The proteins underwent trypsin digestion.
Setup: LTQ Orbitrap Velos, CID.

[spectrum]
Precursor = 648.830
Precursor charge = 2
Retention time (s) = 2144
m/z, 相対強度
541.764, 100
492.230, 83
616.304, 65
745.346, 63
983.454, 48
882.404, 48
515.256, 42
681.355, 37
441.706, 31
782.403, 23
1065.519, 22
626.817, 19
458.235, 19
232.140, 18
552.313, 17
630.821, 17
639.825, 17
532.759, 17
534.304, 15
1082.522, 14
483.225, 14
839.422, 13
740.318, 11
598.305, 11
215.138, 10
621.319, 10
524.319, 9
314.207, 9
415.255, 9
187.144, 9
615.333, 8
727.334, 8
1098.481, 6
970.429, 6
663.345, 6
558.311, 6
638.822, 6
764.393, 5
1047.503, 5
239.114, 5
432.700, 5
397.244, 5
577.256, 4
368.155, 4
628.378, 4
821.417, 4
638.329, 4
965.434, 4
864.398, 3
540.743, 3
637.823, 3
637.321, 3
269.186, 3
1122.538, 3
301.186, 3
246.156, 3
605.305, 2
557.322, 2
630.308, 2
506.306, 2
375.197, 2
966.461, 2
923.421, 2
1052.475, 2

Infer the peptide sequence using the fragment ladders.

In neutral form, the 2+ precursor at m/z 648.830 has a mass of 1295.645 Da.

With water plus a proton (19.018) as the starting point, the y ladder from the C-terminus reads:
y2 232.140: +213.122 = a gap that could be G + R, or N + V
y4 458.235: +226.095 = a gap that could be E + P
y5 515.256: +57.021 = G
y6 616.304: +101.048 = T
y7 745.346: +129.042 = tentatively E
y8 882.404: +137.058 = H
y9 983.454: +101.050 = T
y10 1082.522: +99.068 = V
Going from the last y ion to the whole peptide (MH+): 214.13 = a gap that could be L/I + T

b ladder, starting at 1.007 for a proton, read from the N-terminus:
b2 215.138: +214.131 = a gap that could be L/I + T
b3 314.207: +99.069 = V
b4 415.255: +101.048 = T
b5 552.313: +137.058 = H
b6 681.355: +129.042 = tentatively E
b7 782.403: +101.048 = T
b8 839.422: +57.019 = G
b10 1065.519: +226.097 = a gap that could be E + P
b11 1122.538: +57.019 = G
Remaining mass between the last b ion and MH+ - H2O: 156.10 = R

Result: [gap 214.131]VTH[gap 129.042]TG[gap 226.097]GR, incomplete where a mass is shown.

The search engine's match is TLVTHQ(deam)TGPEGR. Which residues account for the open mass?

214.131 = TL (calculated 214.132)
129.042 = Q(deam) (calculated 129.043)
226.097 = PE (calculated 226.095)
The peptide's calculated mass is 1295.647 Da.

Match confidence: near certain, 99%
Labelled peaks: y2 at 232.14; y4 at 458.24; y5 at 515.26; y6 at 616.30; y7 at 745.35; y8 at 882.40; y8²⁺ at 441.71; y9 at 983.45; y9²⁺ at 492.23; y10 at 1082.52; y10²⁺ at 541.76; y11²⁺ at 598.31; b2 at 215.14; b3 at 314.21; b4 at 415.26; b5 at 552.31; b6 at 681.36; b7 at 782.40; b8 at 839.42; b10 at 1065.52; b11 at 1122.54; y7-H2O at 727.33; y8-H2O at 864.40; y8-H2O²⁺ at 432.70; y9-H2O at 965.43; y9-H2O²⁺ at 483.23; y10-H2O²⁺ at 532.76; b4-H2O at 397.24; b5-H2O at 534.30; b6-H2O at 663.35; b7-H2O at 764.39; b8-H2O at 821.42; b10-H2O at 1047.50; a2 at 187.14; a5 at 524.32; precursor-H2O²⁺ at 639.83; int TH at 239.11; int THQ(deam) at 368.16